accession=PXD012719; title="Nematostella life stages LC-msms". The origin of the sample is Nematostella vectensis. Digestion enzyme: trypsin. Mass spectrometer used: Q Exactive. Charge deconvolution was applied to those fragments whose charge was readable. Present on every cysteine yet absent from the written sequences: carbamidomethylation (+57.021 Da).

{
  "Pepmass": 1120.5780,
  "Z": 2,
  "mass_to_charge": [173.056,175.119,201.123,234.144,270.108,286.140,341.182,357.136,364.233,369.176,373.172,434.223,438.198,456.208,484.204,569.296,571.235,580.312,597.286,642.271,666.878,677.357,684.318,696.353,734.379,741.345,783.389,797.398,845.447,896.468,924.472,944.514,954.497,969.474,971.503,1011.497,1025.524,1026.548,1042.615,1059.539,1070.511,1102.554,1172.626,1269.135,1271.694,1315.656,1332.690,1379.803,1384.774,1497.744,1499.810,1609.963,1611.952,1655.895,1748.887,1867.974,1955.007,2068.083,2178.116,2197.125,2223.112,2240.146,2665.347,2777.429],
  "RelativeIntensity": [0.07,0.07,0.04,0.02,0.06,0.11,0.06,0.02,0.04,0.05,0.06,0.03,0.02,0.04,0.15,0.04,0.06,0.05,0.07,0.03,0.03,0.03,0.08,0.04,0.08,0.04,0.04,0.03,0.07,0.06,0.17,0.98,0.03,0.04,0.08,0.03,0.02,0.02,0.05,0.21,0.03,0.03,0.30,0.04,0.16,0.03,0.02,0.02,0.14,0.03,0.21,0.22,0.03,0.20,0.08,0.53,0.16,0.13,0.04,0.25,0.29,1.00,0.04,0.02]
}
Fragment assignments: b(1) (173.06); y(1) (175.12); int(IS) (201.12); int(PDG) (270.11); b(2) (286.14); int(PDGV) (369.18); b(3) (373.17); int(PDGVD) (484.20); int(PDGVDL) (597.29); b(6) (642.27); y(6) (677.36); y(7) (734.38); b(7) (741.35); y(9) (944.51); y(10) (1059.54); y(11) (1172.63); y(12) (1271.69); y(13) (1384.77); y(14) (1499.81); y(16) (1655.90); y(18) (1867.97); y(19) (1955.01); y(20) (2068.08); precursor (2240.15)
Peptide call: [Carbamyl]-EISPDGVDLVLDPLGGSETKR - 0.90
Modifications: carbamylation on the N-terminus
Calculated mass: 2239.1332 Da
Precursor error: +3.7 ppm
Intensity explained: 68%
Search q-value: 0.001
Species: Nematostella vectensis
Order taken from the database: P4-D5, P13-L14, G16-K20